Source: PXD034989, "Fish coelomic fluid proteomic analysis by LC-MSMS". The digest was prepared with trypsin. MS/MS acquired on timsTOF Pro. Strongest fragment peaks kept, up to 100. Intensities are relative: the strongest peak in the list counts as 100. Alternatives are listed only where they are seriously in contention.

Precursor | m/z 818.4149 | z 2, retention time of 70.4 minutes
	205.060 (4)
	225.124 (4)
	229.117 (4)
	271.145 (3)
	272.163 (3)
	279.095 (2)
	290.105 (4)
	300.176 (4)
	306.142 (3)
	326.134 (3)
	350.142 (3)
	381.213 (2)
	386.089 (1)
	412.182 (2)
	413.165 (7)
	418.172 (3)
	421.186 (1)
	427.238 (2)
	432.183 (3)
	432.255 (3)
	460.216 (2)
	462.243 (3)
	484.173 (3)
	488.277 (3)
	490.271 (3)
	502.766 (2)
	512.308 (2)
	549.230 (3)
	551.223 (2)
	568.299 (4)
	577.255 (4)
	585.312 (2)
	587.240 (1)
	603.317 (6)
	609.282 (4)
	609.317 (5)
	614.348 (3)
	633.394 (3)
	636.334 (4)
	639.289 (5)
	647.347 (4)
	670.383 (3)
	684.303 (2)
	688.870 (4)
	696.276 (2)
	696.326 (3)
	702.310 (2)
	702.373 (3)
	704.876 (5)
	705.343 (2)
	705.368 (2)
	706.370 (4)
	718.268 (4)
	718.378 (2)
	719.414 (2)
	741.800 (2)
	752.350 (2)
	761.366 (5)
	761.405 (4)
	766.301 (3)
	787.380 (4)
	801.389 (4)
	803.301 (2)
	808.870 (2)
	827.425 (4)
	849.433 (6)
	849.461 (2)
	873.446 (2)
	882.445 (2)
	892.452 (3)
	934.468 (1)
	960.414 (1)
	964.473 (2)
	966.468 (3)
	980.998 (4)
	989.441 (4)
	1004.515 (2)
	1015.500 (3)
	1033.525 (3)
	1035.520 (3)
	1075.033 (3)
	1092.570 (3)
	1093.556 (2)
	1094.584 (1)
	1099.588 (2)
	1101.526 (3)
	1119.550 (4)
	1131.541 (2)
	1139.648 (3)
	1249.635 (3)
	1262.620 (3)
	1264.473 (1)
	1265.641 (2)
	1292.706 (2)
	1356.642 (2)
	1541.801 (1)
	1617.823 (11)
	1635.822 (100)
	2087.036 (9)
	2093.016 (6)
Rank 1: DLDSLKDFVDNQVK, probability 0.90
Modifications: none
Formula: C71H114N18O26
Bonds covered: 8 of 13
Precursor neutral mass: 1634.815 Da
Order taken from the database: D1-L2, S4-L5, N11-K14
Peak identities: b2+ = 229.117 | b3-H2O+ = 326.134 | b4-H2O+ = 413.165 | y4+ = 488.277 | y5+ = 603.317 | y6+ = 702.373 | b7+ = 787.380 | y7+ = 849.433 | b8+ = 934.468 | y8+ = 964.473 | b9-H2O+ = 1015.500 | b9+ = 1033.525 | y9+ = 1092.570 | b10-NH3+ = 1131.541 | y11+ = 1292.706 | p+ = 1635.822